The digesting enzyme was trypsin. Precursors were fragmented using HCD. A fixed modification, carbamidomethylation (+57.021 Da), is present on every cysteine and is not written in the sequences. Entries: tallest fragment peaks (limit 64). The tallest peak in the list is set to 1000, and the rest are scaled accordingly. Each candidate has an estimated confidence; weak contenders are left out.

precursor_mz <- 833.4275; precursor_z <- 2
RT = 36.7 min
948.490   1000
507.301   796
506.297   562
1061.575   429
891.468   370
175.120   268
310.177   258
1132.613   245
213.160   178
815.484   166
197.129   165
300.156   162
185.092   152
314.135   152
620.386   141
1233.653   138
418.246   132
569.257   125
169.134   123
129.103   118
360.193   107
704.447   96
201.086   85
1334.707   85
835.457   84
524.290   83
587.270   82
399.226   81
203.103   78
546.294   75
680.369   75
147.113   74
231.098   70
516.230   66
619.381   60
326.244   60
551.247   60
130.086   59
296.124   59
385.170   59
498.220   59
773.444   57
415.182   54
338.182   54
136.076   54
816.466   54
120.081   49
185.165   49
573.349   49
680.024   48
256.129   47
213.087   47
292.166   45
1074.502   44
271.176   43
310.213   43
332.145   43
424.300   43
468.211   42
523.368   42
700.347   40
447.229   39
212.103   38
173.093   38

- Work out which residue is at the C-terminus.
  Arginine (R)

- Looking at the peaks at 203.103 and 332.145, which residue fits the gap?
  The gap is 129.042, which matches glutamate (E), residue mass 129.043.

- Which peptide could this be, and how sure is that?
  TTETTALGGPGGVSVYR [99%]

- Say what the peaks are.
  136.08 = immonium Y, 173.09 = TA internal, 175.12 = y1, 185.09 = b2-H2O, 203.10 = b2, 212.10 = GGP internal, 213.09 = TE-H2O internal, 231.10 = TE internal, 314.14 = b3-H2O, 332.15 = b3, 338.18 = y2, 415.18 = b4-H2O, 516.23 = b5-H2O, 587.27 = b6-H2O, 680.37 = y6, 700.35 = b7-H2O, 891.47 = y9, 948.49 = y10, 1061.58 = y11, 1132.61 = y12, 1233.65 = y13, 1334.71 = y14

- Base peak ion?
  That peak, m/z 948.490, is y10: the last 10 residues (GGPGGVSVYR), charge 1+.

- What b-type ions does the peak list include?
  b2 and b3.

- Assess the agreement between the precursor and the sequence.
  m/z calculated: 833.4258. Resulting error: +2.1 ppm.

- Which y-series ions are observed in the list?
  y1, y2, y6, y9, y10, y11, y12, y13 and y14.